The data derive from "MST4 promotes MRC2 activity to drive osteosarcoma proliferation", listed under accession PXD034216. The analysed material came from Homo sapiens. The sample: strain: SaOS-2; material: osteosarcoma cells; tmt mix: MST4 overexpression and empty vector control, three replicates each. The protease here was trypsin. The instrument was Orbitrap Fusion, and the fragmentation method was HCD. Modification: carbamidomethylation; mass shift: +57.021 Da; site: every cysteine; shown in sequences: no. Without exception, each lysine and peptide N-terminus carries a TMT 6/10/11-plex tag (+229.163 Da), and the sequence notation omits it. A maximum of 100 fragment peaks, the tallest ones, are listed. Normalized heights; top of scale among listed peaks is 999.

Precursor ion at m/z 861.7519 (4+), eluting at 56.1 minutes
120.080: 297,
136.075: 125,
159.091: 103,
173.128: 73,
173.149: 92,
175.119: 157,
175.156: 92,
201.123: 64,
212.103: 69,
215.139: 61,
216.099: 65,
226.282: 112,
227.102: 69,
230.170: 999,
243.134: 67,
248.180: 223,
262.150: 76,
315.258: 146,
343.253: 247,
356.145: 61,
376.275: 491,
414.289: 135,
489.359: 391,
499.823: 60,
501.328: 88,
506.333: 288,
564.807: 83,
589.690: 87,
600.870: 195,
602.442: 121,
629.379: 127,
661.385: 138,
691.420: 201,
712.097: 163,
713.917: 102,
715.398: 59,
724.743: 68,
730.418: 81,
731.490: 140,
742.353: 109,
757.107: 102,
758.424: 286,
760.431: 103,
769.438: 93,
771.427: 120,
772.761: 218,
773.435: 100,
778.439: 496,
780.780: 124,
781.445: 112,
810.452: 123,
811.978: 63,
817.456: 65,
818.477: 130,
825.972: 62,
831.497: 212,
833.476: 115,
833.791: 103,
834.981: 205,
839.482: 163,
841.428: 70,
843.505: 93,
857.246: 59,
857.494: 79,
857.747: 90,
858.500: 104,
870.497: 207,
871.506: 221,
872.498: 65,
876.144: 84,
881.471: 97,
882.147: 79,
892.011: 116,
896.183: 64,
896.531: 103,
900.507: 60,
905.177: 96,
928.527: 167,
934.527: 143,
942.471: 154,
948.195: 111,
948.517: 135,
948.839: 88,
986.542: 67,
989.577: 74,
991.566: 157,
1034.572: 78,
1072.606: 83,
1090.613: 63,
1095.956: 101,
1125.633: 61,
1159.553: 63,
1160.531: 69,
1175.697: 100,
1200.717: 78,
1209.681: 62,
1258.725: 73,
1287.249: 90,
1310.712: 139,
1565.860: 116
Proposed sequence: IASQELGPAVDKDKEALMEEILK (near certain, 99%)
Modifications: only the fixed ones | Molecular formula: C142[13C]16H267N31[15N]4O46S | Monoisotopic mass: 3442.9768 Da | Precursor error: +0.5 ppm | Backbone bonds with an ion: 16 of 22 | Protein's organism: Homo sapiens | Residues whose order the peaks leave open: P8-D11, K12-D13, K14-E15, M18-E19
Fragment assignments: cleaved tag at 230.170, a1 at 315.258, b1 at 343.253, y1 at 376.275, b2 at 414.289, y2 at 489.359, b3 at 501.328, y3 at 602.442, b4 at 629.379, y12 3+ at 712.097, y4 at 731.490, b15 3+ at 757.107, b5 at 758.424, b16 3+ at 780.780, b17 3+ at 818.477, b12-NH3 2+ at 825.972, y10 2+ at 831.497, y16 3+ at 839.482, y5-NH3 at 843.505, prec-H2O 4+ at 857.246, prec-NH3 4+ at 857.494, prec-NH3 4+ iso1 at 857.747, y17 3+ at 858.500, b6 at 871.506, b13 2+ at 892.011, y18 3+ at 896.183, b19 3+ at 905.177, b7 at 928.527, b20 3+ at 948.195, y6 at 991.566, y22 3+ at 1034.572, y8 at 1175.697, y16 2+ at 1258.725, y17 2+ at 1287.249, b11 at 1310.712